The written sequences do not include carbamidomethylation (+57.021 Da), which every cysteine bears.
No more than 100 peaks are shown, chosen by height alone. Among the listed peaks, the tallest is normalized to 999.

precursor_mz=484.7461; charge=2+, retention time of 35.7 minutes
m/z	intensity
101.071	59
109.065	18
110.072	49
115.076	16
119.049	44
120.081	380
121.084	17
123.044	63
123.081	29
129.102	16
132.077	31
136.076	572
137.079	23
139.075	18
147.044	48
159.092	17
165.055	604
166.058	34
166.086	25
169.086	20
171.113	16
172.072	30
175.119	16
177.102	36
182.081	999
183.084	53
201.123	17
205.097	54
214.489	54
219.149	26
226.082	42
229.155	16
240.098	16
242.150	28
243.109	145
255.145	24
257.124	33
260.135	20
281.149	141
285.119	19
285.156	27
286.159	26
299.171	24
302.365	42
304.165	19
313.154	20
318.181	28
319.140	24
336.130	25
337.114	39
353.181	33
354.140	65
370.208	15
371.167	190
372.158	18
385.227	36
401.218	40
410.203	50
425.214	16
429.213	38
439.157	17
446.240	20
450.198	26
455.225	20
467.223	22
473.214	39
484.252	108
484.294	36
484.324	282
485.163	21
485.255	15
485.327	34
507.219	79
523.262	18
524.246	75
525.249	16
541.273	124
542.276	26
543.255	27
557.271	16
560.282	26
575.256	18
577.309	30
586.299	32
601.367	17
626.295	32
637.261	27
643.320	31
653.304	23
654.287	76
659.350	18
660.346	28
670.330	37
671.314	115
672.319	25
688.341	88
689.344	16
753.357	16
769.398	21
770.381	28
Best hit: NQQLGFVY
ID confidence: near certain
Calculated mass: 967.4763 Da
Explained intensity: 57%
Bonds covered: 5 of 7
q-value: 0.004
Peptide ends: one end was not made by the enzyme
Identified fragments: y1 182.081, imm. Y 136.076, imm. F 120.081, b3 371.167, b2 243.109, y2 281.149, b5 541.273, b6-NH3 671.314, b6 688.341, b5-NH3 524.246, b3-NH3 354.140, imm. Q 101.071, GF internal 205.097, y1 isotope 183.084, b2-NH3 226.082, b6-H2O 670.330, GF-CO internal 177.102, QQ internal 257.124, QL internal 242.150, b7-NH3 770.381, a6 660.346, LGF internal 318.181, b5 isotope 542.276, b6-NH3 isotope 672.319, QLG internal 299.171, imm. Y isotope 137.079, b4-NH3 467.223, b7-H2O 769.398, QLGF internal 446.240, GFV internal 304.165, b5-H2O 523.262, imm. F isotope 121.084, b6 isotope 689.344, LG internal 171.113, b5-NH3 isotope 525.249, QQL internal 370.208

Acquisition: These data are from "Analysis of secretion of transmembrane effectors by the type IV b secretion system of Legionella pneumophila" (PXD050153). The biological material was derived from Legionella pneumophila. The peptides come from proteins digested with trypsin. MS/MS on Q Exactive, fragmentation by HCD.